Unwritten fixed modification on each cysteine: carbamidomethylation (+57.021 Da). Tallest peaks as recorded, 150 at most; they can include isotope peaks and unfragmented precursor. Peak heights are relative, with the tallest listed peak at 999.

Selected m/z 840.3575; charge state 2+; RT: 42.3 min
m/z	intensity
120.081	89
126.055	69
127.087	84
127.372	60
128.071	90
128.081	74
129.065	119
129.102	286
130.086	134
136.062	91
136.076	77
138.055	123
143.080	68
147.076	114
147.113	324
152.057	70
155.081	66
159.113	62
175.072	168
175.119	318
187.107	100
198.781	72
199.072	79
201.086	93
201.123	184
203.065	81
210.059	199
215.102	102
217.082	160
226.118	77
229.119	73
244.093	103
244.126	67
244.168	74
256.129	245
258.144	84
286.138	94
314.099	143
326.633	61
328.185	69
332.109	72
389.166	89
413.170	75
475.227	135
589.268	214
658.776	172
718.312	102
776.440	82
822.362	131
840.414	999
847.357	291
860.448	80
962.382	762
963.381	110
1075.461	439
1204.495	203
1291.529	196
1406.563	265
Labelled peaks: 147.08 = a2, 159.11 = int(SV-CO), 175.07 = b2, 175.12 = y1, 187.11 = int(SV), 199.07 = int(SE-H2O), 201.12 = int(ID-CO), 203.07 = int(DS), 215.10 = int(VD), 217.08 = int(SE), 229.12 = int(ID), 244.09 = int(EN), 256.13 = b3-H2O, 314.10 = int(DSE-H2O), 332.11 = int(DSE), 389.17 = b4, 475.23 = y4, 589.27 = y5, 718.31 = b7, 847.36 = y7, 962.38 = b9, 963.38 = b9 iso1, 1075.46 = y9, 1204.50 = y10, 1291.53 = y11, 1406.56 = y12
ID: SSVDSEIDEENGNER (prob. 99%)
Chemical formula: C64H102N20O33; Mass error: +5.1 ppm; Intensity explained: 53%; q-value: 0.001; From protein: RNA polymerase I-specific transcription initiation factor tif-1A (tif-1A, P48322); Position in protein: 314-328

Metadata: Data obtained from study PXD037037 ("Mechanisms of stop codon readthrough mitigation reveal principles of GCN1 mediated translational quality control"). Species listed for the study: Caenorhabditis elegans and Homo sapiens. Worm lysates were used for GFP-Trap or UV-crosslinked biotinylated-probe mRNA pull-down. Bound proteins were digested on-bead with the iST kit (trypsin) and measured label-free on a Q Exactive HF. The digest was prepared with trypsin. Spectra were recorded on Q Exactive HF using HCD fragmentation.